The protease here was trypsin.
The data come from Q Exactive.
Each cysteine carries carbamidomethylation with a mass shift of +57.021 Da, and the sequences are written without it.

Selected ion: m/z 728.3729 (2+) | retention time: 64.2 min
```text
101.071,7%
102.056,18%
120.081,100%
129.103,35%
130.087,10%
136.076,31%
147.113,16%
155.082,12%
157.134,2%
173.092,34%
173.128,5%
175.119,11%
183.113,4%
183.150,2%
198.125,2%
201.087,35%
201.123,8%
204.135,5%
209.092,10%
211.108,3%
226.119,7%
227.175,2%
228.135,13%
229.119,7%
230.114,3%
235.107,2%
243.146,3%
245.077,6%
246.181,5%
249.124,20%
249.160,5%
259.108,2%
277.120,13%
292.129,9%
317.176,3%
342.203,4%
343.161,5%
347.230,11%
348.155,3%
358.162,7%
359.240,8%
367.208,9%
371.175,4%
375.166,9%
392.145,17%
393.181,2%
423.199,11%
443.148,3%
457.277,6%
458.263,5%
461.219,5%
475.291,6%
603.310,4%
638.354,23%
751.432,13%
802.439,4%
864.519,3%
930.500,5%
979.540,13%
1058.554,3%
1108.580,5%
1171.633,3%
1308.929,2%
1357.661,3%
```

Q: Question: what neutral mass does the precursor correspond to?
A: It comes to 1454.731 Da, via (m/z − 1.00728) × 2.

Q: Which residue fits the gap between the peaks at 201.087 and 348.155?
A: Measured gap 147.068 versus residue mass 147.068: a match to phenylalanine (F).

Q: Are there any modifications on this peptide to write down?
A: No, none to report.

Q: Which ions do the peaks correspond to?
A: 101.071 immonium Q, 102.056 immonium E, 120.081 immonium F, 129.103 y1-H2O, 130.087 y1-NH3, 136.076 immonium Y, 147.113 y1, 173.092 a2, 173.128 int(TV-CO), 183.113 int(TV-H2O), 201.087 b2, 201.123 int(TV), 227.175 int(LL), 229.119 int(DL), 230.114 int(QT), 245.077 int(ED), 246.181 y2, 249.124 int(EF-CO), 259.108 int(EF-H2O), 277.120 int(EF), 292.129 int(YQ), 342.203 int(DLL), 347.230 y3, 348.155 b3, 358.162 int(EDL), 367.208 y6-H2O²⁺, 392.145 int(FED), 457.277 y4-H2O, 458.263 y4-NH3, 475.291 y4, 638.354 y5, 751.432 y6, 864.519 y7, 979.540 y8, 1108.580 y9

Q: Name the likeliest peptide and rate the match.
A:
1. AEFEDLLYQTVK, near certain, 99%
Probable second peptide in the scan: NKLNDLEDALQQAKEDLAR/3 at m/z 728.72, with 175.119 y1, 243.146 b2, 359.240 y3, 603.310 y5, 802.439 y7, 930.500 y8, 1058.554 y9